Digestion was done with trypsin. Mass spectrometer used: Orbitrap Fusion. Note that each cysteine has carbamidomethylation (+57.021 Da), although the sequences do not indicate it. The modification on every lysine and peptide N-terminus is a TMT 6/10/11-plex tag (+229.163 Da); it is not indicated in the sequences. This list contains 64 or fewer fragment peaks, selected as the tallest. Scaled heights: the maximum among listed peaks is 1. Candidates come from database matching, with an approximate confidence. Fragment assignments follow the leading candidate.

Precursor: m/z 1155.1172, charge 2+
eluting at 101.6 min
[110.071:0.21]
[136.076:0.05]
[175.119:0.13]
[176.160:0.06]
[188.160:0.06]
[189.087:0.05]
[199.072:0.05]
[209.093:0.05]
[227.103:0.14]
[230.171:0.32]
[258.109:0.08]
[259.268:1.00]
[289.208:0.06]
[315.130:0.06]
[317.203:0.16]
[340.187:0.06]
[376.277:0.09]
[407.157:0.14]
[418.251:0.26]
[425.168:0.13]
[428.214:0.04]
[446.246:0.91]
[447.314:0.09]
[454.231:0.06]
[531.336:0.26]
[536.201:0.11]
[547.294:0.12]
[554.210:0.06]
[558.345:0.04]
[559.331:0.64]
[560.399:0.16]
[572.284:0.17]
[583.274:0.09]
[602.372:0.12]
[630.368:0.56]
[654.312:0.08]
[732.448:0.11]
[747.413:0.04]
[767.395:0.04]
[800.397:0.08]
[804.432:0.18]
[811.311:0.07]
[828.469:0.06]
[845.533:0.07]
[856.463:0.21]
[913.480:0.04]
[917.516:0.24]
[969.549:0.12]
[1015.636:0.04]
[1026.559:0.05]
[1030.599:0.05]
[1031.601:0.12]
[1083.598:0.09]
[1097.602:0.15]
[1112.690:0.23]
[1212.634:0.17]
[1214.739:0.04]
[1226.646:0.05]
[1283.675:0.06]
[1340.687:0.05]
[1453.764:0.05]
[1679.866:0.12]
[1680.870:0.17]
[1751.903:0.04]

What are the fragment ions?
136.076 [immonium Y]; 175.119 [y1]; 209.093 [PE-H2O internal]; 227.103 [PE internal]; 230.171 [cleaved tag]; 289.208 [a1]; 315.130 [NEA internal]; 317.203 [b1]; 340.187 [PEI internal]; 418.251 [a2]; 428.214 [INEA internal]; 446.246 [b2]; 454.231 [PEIN internal]; 531.336 [a3]; 559.331 [b3]; 572.284 [y4]; 583.274 [PEINE internal]; 602.372 [a4]; 630.368 [b4]; 654.312 [PEINEA internal]; 800.397 [y6]; 828.469 [a6]; 856.463 [b6]; 913.480 [y7]; 969.549 [b7]; 1026.559 [y8]; 1083.598 [b8]; 1097.602 [y9]; 1212.634 [b9]; 1226.646 [y10]; 1283.675 [b10]; 1340.687 [y11]; 1453.764 [y12]; 1679.866 [y14]; 1680.870 [y14 M+1]

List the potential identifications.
{"SELAPEINEALIVEFYSR": "99%"}

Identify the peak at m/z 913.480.
The peak at m/z 913.480 belongs to y7, i.e. the last 7 residues (IVEFYSR), charge 1+.